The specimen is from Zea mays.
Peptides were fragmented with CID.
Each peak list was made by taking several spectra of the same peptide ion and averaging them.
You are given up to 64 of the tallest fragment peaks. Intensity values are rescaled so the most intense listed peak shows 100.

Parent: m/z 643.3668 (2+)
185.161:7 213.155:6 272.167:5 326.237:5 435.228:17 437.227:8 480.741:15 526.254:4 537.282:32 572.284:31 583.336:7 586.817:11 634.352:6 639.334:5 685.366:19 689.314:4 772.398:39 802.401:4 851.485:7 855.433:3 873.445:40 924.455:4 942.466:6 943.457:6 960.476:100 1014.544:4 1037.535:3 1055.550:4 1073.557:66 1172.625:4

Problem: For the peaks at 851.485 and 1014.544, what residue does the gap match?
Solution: Taking the difference yields 163.059, in agreement with tyrosine (Y), residue mass 163.063.

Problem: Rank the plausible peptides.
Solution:
  LVISTSIHYPR - 99%

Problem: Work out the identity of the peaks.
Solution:
y8: 960.476
y9: 1073.557
y7: 873.445
y6: 772.398
y9(2+): 537.282
y4: 572.284
y5: 685.366
y3: 435.228
y8(2+): 480.741
y10(2+): 586.817
y7(2+): 437.227
b8: 851.485
a2: 185.161
b6-18: 583.336
b2: 213.155
y8-18 13C: 943.457
precursor-18(2+): 634.352
y8-18: 942.466
y2: 272.167
b3: 326.237
y10: 1172.625
b9: 1014.544
y9-18: 1055.550
y7-18: 855.433

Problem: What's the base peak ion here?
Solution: m/z: 960.476 | Ion: y8 | Description: the last 8 residues (STSIHYPR), charge 1+

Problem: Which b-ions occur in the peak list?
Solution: b2, b3, b8 and b9.

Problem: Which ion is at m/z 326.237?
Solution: m/z 326.237, ion b3, the first 3 residues (LVI), charge 1+.

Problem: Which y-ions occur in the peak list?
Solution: y2, y3, y4, y5, y6, y7, y8, y9 and y10.